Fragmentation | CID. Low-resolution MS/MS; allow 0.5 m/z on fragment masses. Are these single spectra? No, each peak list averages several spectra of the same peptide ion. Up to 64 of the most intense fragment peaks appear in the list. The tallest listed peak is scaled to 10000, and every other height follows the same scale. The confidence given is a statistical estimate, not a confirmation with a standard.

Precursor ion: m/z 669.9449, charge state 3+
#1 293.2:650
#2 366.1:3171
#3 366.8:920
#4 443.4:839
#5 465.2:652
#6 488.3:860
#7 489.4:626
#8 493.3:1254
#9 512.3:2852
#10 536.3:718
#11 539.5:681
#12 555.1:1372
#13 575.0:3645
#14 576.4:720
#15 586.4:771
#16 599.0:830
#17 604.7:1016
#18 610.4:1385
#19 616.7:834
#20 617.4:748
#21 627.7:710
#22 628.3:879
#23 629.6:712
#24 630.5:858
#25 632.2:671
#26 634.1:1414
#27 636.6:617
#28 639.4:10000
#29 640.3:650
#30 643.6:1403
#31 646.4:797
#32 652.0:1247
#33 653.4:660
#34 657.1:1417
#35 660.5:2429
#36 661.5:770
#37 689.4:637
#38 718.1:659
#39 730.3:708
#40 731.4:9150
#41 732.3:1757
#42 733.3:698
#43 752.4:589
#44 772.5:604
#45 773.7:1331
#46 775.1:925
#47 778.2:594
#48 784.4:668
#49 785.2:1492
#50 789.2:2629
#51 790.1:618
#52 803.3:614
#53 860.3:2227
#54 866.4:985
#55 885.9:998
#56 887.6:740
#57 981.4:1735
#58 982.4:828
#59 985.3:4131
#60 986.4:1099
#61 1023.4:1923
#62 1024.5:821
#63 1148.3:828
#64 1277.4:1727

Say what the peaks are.
b10++ (639.4); b12++ or y6 (731.4); b8 (985.3); b9++ (575.0); y6++ (366.1); y8++ (512.3); b6 (789.2); y7 (860.3); y8 (1023.4); b10 (1277.4); y5 (634.1); y10++ (610.4); b8++ (493.3); b8 isotope (986.4); b9 (1148.3); y8 isotope (1024.5); a5 (632.2); b6 isotope (790.1)

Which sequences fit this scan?
HEDYDEPVYEPSENER - 99%

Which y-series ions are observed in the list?
y5, y6, y7, y8 and y10.